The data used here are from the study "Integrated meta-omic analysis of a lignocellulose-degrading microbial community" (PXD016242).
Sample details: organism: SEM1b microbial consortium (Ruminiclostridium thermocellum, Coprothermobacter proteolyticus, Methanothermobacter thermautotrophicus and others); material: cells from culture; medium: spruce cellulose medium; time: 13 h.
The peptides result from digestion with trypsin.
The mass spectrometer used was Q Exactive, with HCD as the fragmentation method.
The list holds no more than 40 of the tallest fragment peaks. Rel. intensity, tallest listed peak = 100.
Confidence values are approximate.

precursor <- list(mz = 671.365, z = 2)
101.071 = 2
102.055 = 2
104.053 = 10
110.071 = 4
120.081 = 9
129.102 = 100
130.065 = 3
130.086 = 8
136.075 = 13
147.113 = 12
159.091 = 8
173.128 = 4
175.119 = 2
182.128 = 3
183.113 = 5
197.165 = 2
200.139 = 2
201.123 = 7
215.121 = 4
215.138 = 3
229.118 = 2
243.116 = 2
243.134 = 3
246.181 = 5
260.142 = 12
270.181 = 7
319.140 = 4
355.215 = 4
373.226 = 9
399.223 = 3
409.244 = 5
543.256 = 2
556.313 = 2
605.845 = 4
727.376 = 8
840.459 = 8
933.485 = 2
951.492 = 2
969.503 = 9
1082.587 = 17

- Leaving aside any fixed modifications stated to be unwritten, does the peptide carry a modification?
  Nope.

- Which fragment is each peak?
  147.113 → y1
246.181 → y2
409.244 → y3
556.313 → y4
727.376 → y6
840.459 → y7
969.503 → y8
1082.587 → y9
605.845 → y10^2
260.142 → b2
373.226 → b3
933.485 → b8
129.102 → y1-H2O
130.086 → y1-NH3
951.492 → y8-H2O
243.116 → b2-NH3
355.215 → b3-H2O
215.138 → int LE-CO
243.134 → int LE
319.140 → int GNF
102.055 → immonium E
104.053 → immonium M
120.081 → immonium F
136.075 → immonium Y

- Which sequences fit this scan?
  MKLELGNFYVK
Certainty: 0.99